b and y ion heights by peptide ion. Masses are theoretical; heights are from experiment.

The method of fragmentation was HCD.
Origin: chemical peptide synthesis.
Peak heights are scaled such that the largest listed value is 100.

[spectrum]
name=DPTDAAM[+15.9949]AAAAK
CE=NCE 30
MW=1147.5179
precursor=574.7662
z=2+
147.11: 28 [y1] | 213.09: 75 [b2] | 218.15: 33 [y2] | 289.19: 51 [y3]
314.13: 78 [b3] | 360.22: 15 [y4] | 429.16: 56 [b4] | 431.26: 36 [y5]
468.73: 22 [y10^2] | 500.20: 32 [b5] | 517.25: 77 [y11^2] | 571.24: 19 [b6]
578.30: 41 [y6] | 649.33: 100 [y7] | 720.37: 77 [y8] | 835.40: 100 [y9]
936.45: 91 [y10]

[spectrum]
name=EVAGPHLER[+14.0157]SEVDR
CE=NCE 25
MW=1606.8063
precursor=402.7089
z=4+
175.12: 2 [y1] | 335.18: 1 [b9^3] | 385.54: 22 [y9^3] | 388.21: 2 [y6^2]
389.21: 1 [y3] | 417.89: 26 [y10^3] | 436.89: 63 [y11^3] | 452.73: 5 [y7^2]
460.57: 100 [y12^3] | 493.60: 3 [y13^3] | 509.27: 20 [y8^2] | 577.80: 19 [y9^2]
626.33: 5 [y10^2] | 654.84: 4 [y11^2] | 690.35: 1 [y12^2]

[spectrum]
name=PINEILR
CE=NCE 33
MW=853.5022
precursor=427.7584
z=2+
175.12: 22 [y1] | 211.14: 9 [b2] | 288.20: 5 [y2] | 325.19: 4 [b3]
401.29: 10 [y3] | 454.23: 3 [b4] | 530.33: 11 [y4] | 644.37: 100 [y5]
757.46: 45 [y6]

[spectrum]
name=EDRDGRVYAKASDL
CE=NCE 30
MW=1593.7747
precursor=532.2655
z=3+
132.10: 20 [y1] | 247.13: 20 [y2] | 365.17: 10 [b6^2] | 516.20: 80 [b4]
540.30: 100 [y10^2] | 595.80: 30 [b10^2] | 631.32: 30 [b11^2] | 674.83: 20 [b12^2]
732.35: 30 [b13^2]

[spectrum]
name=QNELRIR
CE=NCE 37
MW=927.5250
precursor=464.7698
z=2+
175.12: 100 [y1] | 243.11: 10 [b2] | 279.20: 54 [y4^2] | 288.20: 52 [y2]
321.17: 4 [b5^2] | 343.72: 8 [y5^2] | 372.15: 7 [b3] | 377.71: 6 [b6^2]
400.74: 16 [y6^2] | 444.30: 5 [y3] | 557.39: 13 [y4] | 641.34: 22 [b5]
686.43: 9 [y5] | 754.42: 10 [b6] | 800.47: 10 [y6]

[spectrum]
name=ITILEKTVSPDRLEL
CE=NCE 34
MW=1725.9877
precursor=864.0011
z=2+
215.14: 59 [b2] | 328.22: 37 [b3] | 441.31: 11 [b4] | 530.33: 33 [y4]
570.35: 7 [b5] | 579.33: 12 [y10^2] | 643.85: 5 [y11^2] | 645.36: 2 [y5]
677.39: 3 [b12^2] | 698.44: 2 [b6] | 700.39: 8 [y12^2] | 742.41: 38 [y6]
756.94: 7 [y13^2] | 798.45: 6 [b14^2] | 799.49: 10 [b7] | 807.46: 12 [y14^2]
829.44: 61 [y7] | 928.51: 51 [y8] | 1029.56: 100 [y9] | 1157.65: 62 [y10]
1286.70: 60 [y11] | 1399.78: 36 [y12] | 1512.86: 9 [y13] | 1613.91: 2 [y14]

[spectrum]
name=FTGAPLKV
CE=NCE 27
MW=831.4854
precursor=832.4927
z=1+
246.18: 29 [y2] | 249.12: 2 [b2] | 306.14: 6 [b3] | 359.27: 4 [y3]
377.18: 13 [b4] | 456.32: 100 [y4] | 474.23: 9 [b5] | 527.36: 6 [y5]
584.38: 16 [y6] | 587.32: 20 [b6] | 685.42: 7 [y7] | 715.41: 14 [b7]

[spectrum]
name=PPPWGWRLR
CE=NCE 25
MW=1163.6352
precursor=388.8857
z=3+
175.12: 2 [y1] | 195.11: 2 [b2] | 344.21: 1 [y5^2] | 437.25: 5 [y6^2]
485.77: 67 [y7^2] | 534.30: 100 [y8^2]

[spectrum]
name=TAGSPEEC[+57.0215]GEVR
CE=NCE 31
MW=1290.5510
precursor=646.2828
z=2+
173.09: 30 [b2] | 175.12: 4 [y1] | 230.11: 14 [b3] | 274.19: 9 [y2]
317.15: 15 [b4] | 460.25: 6 [y4] | 488.21: 87 [y8^2] | 531.73: 7 [y9^2]
560.24: 2 [y10^2] | 595.76: 1 [y11^2] | 620.28: 13 [y5] | 749.32: 18 [y6]
878.37: 13 [y7] | 975.42: 100 [y8] | 1062.45: 7 [y9] | 1119.47: 35 [y10]
1190.51: 1 [y11]

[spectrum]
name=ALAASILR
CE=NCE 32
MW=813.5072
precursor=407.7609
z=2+
175.12: 34 [y1] | 185.13: 27 [b2] | 256.17: 7 [b3] | 288.20: 12 [y2]
401.29: 11 [y3] | 488.32: 25 [y4] | 559.36: 35 [y5] | 630.39: 100 [y6]
743.48: 4 [y7]

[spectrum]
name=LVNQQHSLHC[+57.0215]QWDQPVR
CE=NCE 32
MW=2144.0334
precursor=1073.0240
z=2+
175.12: 22 [y1] | 213.16: 5 [b2] | 327.20: 8 [b3] | 371.24: 35 [y3]
499.30: 100 [y4] | 583.32: 11 [b5] | 614.33: 13 [y5] | 720.38: 19 [b6]
781.87: 22 [y12^2] | 800.40: 12 [y6] | 807.41: 24 [b7] | 920.49: 16 [b8]
928.46: 13 [y7] | 966.95: 37 [y15^2] | 1016.48: 8 [y16^2] | 1057.55: 9 [b9]
1088.49: 48 [y8] | 1225.55: 65 [y9] | 1338.64: 28 [y10] | 1425.67: 76 [y11]
1531.72: 7 [b12] | 1562.73: 40 [y12] | 1646.75: 26 [b13] | 1774.81: 9 [b14]